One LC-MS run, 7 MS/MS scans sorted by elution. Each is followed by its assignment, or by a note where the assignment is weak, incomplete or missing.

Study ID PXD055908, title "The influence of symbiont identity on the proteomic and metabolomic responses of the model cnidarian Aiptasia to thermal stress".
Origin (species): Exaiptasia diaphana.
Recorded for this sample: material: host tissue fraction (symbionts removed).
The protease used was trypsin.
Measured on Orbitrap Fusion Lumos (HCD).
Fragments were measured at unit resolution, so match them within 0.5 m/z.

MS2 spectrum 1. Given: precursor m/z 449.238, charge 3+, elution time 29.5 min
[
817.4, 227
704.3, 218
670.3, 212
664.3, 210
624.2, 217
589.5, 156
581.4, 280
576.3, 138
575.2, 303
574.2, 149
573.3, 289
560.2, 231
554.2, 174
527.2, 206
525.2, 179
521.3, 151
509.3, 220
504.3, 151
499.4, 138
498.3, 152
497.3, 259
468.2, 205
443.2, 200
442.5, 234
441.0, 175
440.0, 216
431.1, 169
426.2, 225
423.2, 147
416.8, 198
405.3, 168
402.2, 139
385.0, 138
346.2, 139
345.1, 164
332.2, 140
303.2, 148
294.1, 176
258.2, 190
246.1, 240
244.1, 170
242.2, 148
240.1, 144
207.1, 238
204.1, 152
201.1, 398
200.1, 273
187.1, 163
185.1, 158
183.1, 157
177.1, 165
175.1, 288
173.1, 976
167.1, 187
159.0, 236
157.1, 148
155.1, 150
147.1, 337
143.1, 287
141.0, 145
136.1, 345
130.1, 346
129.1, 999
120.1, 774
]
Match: SIGAAELEGE(+57.02)KGK
Estimated confidence: 65%
Alternative assignments: SIGAAELE(+57.02)GEKGK - 5%; anything else - 30%
Assigned peaks (first sequence): y1-H2O 129.1, y1 147.1, a2 173.1, b2-H2O 183.1, b2 201.1, y2 204.1, b3 258.2, y3 332.2, y9^2 509.3, y11^2 573.3, y5 575.2, y5 M+1 576.3, y6 704.3, y7 817.4

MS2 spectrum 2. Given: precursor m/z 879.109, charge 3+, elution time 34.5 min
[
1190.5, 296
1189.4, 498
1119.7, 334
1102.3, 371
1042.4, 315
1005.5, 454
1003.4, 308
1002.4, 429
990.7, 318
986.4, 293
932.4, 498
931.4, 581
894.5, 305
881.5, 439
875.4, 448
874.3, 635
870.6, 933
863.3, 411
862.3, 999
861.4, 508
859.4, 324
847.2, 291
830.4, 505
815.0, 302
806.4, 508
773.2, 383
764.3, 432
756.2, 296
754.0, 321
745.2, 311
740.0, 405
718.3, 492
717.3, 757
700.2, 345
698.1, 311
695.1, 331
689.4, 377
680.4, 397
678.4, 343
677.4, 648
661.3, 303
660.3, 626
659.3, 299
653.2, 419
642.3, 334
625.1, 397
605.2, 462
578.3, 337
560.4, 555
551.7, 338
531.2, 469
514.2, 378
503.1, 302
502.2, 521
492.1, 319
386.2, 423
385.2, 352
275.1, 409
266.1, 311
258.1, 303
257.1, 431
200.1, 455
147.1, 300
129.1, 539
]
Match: HKIAQVEAQNE(+57.02)EAQQTIEQQQK
Estimated confidence: 35%
Alternative assignments: HKIAQVEAQNEE(+57.02)AQQTIEQQQK - 20%; HKIAQVEAQNEEAQQTIE(+57.02)QQQK - 10%; anything else - 35%
Assigned peaks (first sequence): y1-H2O 129.1, y1 147.1, y2-H2O 257.1, b2 266.1, y2 275.1, y3-H2O 385.2, y4 531.2, b10^2 560.4, b5 578.3, b11^2 653.2, b6-H2O or b17^3 659.3, y5 660.3, y5 M+1 661.3, b6 677.4, b6 M+1 678.4, b7 806.4, y7 874.3, y7 M+1 875.4, b15^2 881.5, y8 1002.4, y8 M+1 1003.4, b9 1005.5

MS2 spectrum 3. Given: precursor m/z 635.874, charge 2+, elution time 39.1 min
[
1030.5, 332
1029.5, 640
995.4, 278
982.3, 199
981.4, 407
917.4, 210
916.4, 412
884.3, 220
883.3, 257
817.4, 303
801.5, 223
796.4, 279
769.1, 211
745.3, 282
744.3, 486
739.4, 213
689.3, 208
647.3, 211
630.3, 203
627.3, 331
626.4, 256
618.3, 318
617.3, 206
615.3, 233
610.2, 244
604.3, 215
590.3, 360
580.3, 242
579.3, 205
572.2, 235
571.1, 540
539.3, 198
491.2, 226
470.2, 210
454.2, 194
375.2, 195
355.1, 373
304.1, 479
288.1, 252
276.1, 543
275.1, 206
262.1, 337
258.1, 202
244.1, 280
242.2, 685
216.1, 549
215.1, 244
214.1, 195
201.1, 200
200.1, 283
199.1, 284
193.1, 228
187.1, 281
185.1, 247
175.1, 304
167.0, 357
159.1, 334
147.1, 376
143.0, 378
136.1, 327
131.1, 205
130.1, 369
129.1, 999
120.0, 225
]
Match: IQLVQIE(+57.02)DKK
Estimated confidence: 35%
Alternative assignments: IQLVQIED(+57.02)KK - 35%; anything else - 30%
Assigned peaks (first sequence): y1-H2O 129.1, y1 147.1, a2 214.1, b2 242.2, y2-NH3 258.1, y2 275.1, b3 355.1, b4 454.2, y9^2 579.3, y5 689.3, y6 817.4, y7 916.4, y7 M+1 917.4, y8 1029.5, y8 M+1 1030.5

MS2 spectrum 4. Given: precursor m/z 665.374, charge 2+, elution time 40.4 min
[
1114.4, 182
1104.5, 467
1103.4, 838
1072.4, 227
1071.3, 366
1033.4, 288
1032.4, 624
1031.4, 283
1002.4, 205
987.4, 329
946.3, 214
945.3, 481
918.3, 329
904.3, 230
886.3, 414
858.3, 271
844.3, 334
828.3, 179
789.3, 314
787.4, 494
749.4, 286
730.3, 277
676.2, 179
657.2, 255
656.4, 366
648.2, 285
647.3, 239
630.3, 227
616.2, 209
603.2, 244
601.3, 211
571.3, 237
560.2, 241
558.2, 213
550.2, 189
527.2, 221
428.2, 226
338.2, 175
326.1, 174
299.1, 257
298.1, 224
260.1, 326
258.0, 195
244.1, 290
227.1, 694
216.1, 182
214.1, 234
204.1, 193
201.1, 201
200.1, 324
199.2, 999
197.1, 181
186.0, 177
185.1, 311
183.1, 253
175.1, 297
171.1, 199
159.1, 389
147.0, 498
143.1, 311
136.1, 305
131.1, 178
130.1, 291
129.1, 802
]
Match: LLASSQNE(+57.02)AVLK
Estimated confidence: 70%
Alternative assignments: anything else - 30%
Assigned peaks: y1 147.0, a2 199.2, b2 227.1, y2 260.1, b3 298.1, y5 616.2, precursor-H2O^2 656.4, y6 730.3, y7 858.3, y8 945.3, y8 M+1 946.3, y9 1032.4, y9 M+1 1033.4, y10 1103.4, y10 M+1 1104.5

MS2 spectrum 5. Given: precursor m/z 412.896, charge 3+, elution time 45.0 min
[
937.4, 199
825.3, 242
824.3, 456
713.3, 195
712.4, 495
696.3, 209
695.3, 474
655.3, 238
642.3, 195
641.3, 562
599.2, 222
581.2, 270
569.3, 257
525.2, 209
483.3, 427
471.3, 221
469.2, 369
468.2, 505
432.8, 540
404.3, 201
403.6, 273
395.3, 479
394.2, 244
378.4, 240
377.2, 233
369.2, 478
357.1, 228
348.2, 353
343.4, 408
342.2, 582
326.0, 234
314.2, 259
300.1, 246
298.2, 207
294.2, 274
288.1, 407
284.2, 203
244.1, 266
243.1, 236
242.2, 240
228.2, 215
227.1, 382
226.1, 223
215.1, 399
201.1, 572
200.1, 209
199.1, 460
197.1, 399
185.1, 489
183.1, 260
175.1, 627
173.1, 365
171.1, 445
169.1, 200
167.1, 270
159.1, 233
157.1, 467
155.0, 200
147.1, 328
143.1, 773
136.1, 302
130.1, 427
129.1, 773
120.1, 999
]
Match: VAELENLVH(+57.02)R
Estimated confidence: 90%
Elemental formula: C53H89N17O17
Calculated monoisotopic mass: 1235.6622 Da
Residues the ladder does not order: none
Assigned peaks: a2 143.1, y1-H2O 157.1, b2 171.1, y1 175.1, y2^2 185.1, b3 300.1, y5^2 348.2, y2 369.2, y3 468.2, y9^2 569.3, y4 581.2, y5 695.3, y5 M+1 696.3, y6 824.3, y6 M+1 825.3, y7 937.4

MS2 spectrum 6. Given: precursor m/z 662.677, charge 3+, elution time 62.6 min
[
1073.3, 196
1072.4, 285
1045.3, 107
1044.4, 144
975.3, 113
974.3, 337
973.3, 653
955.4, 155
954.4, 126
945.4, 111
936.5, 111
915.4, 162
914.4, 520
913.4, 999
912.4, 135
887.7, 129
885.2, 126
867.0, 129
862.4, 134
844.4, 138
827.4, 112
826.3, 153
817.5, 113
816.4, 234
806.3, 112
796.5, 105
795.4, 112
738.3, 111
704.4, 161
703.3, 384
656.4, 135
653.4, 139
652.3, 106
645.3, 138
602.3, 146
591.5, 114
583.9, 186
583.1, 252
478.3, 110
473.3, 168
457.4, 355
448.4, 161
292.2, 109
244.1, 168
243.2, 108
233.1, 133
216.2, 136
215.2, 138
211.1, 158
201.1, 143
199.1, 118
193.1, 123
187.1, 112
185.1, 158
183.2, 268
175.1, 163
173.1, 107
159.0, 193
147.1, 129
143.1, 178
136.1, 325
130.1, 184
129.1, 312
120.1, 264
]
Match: ERPSWTSEVPLTEGQLR selected as M+1
Estimated confidence: 99%
Elemental formula: C86H137N25O29
Calculated monoisotopic mass: 1984.0014 Da
Species: Exaiptasia diaphana
Residues the ladder does not order: E1-S7, G14-L16
Assigned peaks: imm(W) 159.0, y1 175.1, y8^2 457.4, y4 473.3, b8-H2O^2 478.3, y5 602.3, y6 703.3, y6 M+1 704.4, y7 816.4, y7 M+1 817.5, b7-H2O 826.3, b7 844.4, y8 913.4, y8 M+1 914.4, b8 973.3, b8 M+1 974.3, b9 1072.4, b9 M+1 1073.3

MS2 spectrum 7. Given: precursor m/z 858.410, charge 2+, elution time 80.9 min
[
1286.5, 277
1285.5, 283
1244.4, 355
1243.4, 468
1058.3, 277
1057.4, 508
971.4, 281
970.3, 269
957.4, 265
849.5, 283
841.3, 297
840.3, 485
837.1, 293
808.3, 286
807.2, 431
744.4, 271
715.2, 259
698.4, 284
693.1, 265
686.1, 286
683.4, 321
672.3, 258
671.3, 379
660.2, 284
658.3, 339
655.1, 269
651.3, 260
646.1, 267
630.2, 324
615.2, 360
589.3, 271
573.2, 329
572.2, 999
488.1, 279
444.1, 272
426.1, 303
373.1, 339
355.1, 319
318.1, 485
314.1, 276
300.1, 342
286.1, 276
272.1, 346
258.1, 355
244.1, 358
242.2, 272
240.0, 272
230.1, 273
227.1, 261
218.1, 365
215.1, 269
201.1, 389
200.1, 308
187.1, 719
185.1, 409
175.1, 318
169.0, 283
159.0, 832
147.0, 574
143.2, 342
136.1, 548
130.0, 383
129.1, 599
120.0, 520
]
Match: SVEGVWSYFANQAEK selected as M+1
Estimated confidence: 98%
Elemental formula: C78H111N19O25
Calculated monoisotopic mass: 1713.7999 Da
Species: Exaiptasia diaphana
Residues the ladder does not order: S1-V2, E3-G4, N11-E14
Assigned peaks: imm(F) 120.0, imm(Y) 136.1, y1 147.0, b2-H2O 169.0, b2 187.1, b4-H2O 355.1, b4 373.1, a5 444.1, y5 589.3, b6 658.3, y6 660.2, y7 807.2, y7 M+1 808.3, y8 970.3, y9 1057.4, y9 M+1 1058.3, y10 1243.4, y10 M+1 1244.4